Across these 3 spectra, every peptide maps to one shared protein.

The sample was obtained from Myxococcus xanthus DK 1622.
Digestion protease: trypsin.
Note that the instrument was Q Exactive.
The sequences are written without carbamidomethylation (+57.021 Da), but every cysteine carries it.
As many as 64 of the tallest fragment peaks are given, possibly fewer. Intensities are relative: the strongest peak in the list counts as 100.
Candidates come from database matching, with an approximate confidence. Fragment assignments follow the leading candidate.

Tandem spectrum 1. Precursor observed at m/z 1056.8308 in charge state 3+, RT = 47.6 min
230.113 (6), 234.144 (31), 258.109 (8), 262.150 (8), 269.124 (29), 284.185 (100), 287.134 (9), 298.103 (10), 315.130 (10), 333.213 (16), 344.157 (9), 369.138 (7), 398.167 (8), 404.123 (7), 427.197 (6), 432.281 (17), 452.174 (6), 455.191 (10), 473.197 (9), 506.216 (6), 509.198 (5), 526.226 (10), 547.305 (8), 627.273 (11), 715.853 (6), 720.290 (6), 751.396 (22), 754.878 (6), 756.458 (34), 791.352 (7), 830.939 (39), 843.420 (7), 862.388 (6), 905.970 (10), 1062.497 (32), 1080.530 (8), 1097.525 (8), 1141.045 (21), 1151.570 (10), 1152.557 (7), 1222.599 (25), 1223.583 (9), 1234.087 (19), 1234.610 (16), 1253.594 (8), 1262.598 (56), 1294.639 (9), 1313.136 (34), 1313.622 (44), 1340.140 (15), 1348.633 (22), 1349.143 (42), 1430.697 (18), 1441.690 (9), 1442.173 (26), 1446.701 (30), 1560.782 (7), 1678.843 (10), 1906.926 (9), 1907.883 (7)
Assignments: 230.113 is int(TQ) | 234.144 is y2 | 258.109 is int(GEA) | 269.124 is b3-H2O | 287.134 is b3 | 315.130 is int(QGE) | 333.213 is y3 | 344.157 is b4 | 432.281 is y4 | 455.191 is b5-H2O | 473.197 is b5 | 526.226 is b6-H2O | 547.305 is y5 | 627.273 is b7-H2O | 715.853 is y14 2+ | 751.396 is y7 | 1080.530 is y10 | 1141.045 is y22 2+ | 1151.570 is y11 | 1222.599 is y12 | 1234.087 is y24 2+ | 1253.594 is y25-H2O 2+ | 1262.598 is y25 2+ | 1340.140 is y27-NH3 2+ | 1348.633 is y27 2+ | 1349.143 is y27 2+ isotope | 1430.697 is y14 | 1906.926 is y18
Sequence: GTQGEATGGESSTVLDFTHAAANTNGFDVVSK (0.99)

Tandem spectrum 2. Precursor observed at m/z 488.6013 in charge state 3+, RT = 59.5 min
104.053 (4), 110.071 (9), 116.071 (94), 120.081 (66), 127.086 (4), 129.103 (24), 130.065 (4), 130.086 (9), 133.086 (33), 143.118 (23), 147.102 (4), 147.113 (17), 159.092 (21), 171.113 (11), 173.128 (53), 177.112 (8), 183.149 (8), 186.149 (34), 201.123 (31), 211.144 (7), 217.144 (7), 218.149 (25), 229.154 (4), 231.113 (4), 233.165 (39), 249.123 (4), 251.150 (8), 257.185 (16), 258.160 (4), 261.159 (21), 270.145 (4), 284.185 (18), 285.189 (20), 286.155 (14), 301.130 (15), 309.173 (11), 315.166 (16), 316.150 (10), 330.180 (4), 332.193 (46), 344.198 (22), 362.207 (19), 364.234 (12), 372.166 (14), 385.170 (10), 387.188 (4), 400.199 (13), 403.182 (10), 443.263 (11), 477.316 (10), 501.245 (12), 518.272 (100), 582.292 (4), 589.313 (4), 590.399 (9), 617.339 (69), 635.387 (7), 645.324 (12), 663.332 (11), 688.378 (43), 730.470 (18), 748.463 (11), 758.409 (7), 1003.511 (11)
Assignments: 120.081 is imm. F | 129.103 is y1-H2O | 130.086 is y1-NH3 | 143.118 is int(AV-CO) | 147.113 is y1 | 159.092 is imm. W | 171.113 is int(AV) | 201.123 is y2-NH3 | 218.149 is y2 | 231.113 is int(FT-H2O) | 233.165 is a2 | 249.123 is int(FT) | 258.160 is int(VW-CO) | 261.159 is b2 | 286.155 is int(VW) | 301.130 is int(WN) | 309.173 is y5 2+ | 315.166 is y3-NH3 | 316.150 is int(SDL) | 332.193 is y3 | 344.198 is b3-H2O | 362.207 is b3 | 372.166 is int(WNA) | 387.188 is int(SDLA) | 400.199 is int(VWN) | 403.182 is int(TVSD) | 443.263 is b4-H2O | 501.245 is y4-NH3 | 518.272 is y4 | 617.339 is y5 | 645.324 is b6-H2O | 663.332 is b6 | 688.378 is y6 | 758.409 is b7-H2O | 1003.511 is y9
Sequence: LFTVSDLAVWNAK (0.99)

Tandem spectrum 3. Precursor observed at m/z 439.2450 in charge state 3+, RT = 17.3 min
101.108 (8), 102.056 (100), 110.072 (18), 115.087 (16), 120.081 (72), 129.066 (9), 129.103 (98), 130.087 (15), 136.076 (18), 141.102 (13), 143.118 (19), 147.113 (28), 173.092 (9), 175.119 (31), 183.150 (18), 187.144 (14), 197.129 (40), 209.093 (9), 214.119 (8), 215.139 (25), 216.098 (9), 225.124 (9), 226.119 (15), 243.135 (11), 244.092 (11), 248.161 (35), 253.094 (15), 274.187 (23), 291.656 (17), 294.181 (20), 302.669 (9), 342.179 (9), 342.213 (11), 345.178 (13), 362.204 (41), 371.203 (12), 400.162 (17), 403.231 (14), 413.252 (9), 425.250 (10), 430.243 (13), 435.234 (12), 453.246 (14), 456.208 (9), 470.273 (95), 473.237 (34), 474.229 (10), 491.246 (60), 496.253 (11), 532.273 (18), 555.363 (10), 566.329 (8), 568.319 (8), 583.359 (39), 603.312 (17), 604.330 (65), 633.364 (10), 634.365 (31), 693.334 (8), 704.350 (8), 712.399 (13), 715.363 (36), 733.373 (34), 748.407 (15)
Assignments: 101.108 is a1 | 102.056 is imm. E | 129.066 is int(AG) | 129.103 is y1-H2O | 130.087 is y1-NH3 | 147.113 is y1 | 173.092 is y3-NH3 2+ | 214.119 is int(NV) | 215.139 is int(IE-CO) | 216.098 is int(NT) | 225.124 is int(IE-H2O) | 226.119 is b2-NH3 | 243.135 is int(IE) | 244.092 is int(EN) | 248.161 is y2 | 302.669 is y5 2+ | 342.179 is int(NVAG) | 342.213 is b3 | 345.178 is y3-NH3 | 362.204 is y3 | 413.252 is b4 | 453.246 is b5-NH3 | 470.273 is b5 | 473.237 is y4-H2O | 491.246 is y4 | 555.363 is a6 | 566.329 is b6-NH3 | 583.359 is b6 | 604.330 is y5 | 712.399 is b7 | 715.363 is y6-H2O | 733.373 is y6
Sequence: KNVAGIEIENTK (0.99)
Probably co-isolated: FDHPITAEEVR, 3+, precursor 438.55. Ions: 175.119 is y1 | 274.187 is y2 | 400.162 is b3 | 403.231 is y3 | 532.273 is y4 | 603.312 is y5

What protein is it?
Right handed beta helix domain-containing protein (MXAN_7112, Q1CWJ8).

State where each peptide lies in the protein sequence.
GTQGEATGGESSTVLDFTHAAANTNGFDVVSK (150-181), LFTVSDLAVWNAK (182-194), KNVAGIEIENTK (268-279).

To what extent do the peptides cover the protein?
Residues covered: 57; residues in the protein: 529; coverage: 11%.